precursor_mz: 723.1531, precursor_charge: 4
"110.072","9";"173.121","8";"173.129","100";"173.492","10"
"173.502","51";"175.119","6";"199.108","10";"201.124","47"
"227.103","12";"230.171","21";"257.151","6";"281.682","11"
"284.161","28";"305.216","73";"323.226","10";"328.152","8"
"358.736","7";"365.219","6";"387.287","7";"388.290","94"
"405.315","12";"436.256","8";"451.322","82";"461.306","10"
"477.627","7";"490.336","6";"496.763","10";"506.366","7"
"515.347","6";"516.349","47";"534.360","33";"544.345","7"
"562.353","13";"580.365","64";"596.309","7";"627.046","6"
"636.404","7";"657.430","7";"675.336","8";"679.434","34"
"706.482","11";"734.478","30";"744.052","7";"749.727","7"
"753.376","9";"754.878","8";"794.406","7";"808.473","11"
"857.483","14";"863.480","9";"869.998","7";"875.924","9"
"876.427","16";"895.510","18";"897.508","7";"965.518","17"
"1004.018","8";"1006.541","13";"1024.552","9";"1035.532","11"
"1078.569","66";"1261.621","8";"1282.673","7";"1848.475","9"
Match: SLTK[+304.2071]PETDK[+304.2071]EQESEVEK[+304.2071] (99%)
Chemical formula: C106[13C]21H212N24[15N]6O44
Precursor mass error: +1.1 ppm
Matched intensity: 63%
Bond coverage: 11 of 16
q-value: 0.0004
Source protein: Nuclear autoantigenic sperm protein (Nasp, Q99MD9)
Residues: 163-179
Annotated peaks: 451.322 y1, 580.365 y2, 679.434 y3, 808.473 y4, 895.510 y5, 1024.552 y6, 857.483 y9++, 965.518 y11++, 1078.569 y13++, 863.480 y14+++, 201.124 b2, 734.478 b4, 562.353 y2-H2O, 281.682 y2-H2O++, 1006.541 y6-H2O, 284.161 b3-H2O, 358.736 b4-H2O++, 173.129 a2, 706.482 a4, 199.108 internal PE-CO, 227.103 internal PE, 328.152 internal PET, 506.366 internal TK[+304.2071]-CO, 516.349 internal TK[+304.2071]-H2O, 534.360 internal TK[+304.2071], 305.216 whole tag

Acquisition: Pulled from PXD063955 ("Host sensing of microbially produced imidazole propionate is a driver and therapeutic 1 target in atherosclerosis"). The sample analysed here came from Mus musculus. The peptides result from digestion with trypsin. How were the spectra acquired? On Orbitrap Fusion, using HCD.